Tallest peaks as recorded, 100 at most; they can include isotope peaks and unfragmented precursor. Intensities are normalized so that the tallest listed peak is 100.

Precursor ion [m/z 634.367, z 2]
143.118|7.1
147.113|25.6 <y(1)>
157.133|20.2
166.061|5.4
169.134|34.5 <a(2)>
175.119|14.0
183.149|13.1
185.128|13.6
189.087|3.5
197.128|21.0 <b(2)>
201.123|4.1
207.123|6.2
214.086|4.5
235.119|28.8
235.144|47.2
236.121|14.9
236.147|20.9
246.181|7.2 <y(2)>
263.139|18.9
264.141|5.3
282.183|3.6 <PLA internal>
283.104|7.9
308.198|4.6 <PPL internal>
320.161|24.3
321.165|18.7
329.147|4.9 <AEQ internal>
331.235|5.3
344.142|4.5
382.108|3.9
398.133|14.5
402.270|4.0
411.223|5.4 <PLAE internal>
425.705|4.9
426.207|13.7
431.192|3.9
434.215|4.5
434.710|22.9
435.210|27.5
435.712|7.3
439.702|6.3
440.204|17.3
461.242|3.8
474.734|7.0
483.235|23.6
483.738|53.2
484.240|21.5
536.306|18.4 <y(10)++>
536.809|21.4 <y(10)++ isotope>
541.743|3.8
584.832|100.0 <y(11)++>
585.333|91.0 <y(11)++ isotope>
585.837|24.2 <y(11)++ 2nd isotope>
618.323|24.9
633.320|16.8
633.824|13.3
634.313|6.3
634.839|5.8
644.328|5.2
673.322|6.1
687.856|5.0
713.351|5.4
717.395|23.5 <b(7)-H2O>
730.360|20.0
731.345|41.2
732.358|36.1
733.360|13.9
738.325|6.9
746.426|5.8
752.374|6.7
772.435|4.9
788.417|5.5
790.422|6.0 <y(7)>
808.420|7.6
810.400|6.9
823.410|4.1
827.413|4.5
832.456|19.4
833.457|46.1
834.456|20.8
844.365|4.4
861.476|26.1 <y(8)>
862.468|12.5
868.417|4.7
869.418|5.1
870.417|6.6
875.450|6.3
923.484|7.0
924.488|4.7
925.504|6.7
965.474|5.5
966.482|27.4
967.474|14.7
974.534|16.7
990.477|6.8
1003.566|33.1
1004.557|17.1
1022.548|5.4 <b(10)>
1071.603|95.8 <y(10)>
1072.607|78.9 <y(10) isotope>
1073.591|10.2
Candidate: VPPLAEQSSIVK
How sure: 0.98
PTMs: none | Elemental formula: C57H98N14O18 | Share of listed intensity explained: 36% | Cleavages seen: 6 of 11 | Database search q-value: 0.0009 | Neutral mass: 1266.719 Da | Stretches of unproven order: P3-L4, E6-I10

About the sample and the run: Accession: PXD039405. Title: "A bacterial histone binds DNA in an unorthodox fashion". Conditions of this sample: organism: Bdellovibrio bacteriovorus; material: cells; extract: whole cell extract; method: Q Exactive, HCD, 120 min gradient. Enzyme used for proteolysis: trypsin. Fragmentation = HCD.